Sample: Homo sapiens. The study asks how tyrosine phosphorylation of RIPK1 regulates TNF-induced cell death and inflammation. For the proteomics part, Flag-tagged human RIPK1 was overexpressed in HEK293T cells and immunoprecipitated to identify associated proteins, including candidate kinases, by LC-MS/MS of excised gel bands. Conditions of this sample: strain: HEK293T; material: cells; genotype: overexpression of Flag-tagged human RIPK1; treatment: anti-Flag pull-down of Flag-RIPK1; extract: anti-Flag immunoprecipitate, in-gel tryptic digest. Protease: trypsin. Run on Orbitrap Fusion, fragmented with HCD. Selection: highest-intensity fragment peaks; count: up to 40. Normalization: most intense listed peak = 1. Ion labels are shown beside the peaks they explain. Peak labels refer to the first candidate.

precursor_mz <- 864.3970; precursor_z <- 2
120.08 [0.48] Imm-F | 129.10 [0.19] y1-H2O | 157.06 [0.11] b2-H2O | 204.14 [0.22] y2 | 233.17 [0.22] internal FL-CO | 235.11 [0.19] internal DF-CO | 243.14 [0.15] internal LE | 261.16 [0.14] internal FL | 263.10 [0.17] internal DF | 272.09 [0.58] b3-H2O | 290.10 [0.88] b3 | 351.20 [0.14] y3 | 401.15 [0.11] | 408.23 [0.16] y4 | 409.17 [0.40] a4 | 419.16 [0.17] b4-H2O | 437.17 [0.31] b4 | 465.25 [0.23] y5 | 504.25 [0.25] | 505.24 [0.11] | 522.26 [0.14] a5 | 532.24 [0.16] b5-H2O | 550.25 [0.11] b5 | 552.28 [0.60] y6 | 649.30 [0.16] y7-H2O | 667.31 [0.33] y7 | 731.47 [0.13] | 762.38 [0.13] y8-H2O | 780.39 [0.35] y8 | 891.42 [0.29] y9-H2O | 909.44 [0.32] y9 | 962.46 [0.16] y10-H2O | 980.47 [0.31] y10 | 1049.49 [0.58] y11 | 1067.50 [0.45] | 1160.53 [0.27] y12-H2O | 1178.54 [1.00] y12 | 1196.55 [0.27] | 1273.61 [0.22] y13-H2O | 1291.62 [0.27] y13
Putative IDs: {"SSDFLES(-18.01)AELDSGGFGK": "possible", "SSDFLE(-18.01)SAELDSGGFGK": "unlikely", "SSDFLESAE(-18.01)LDSGGFGK": "unlikely"}
Organism: Homo sapiens; Observed mass: 1726.779 Da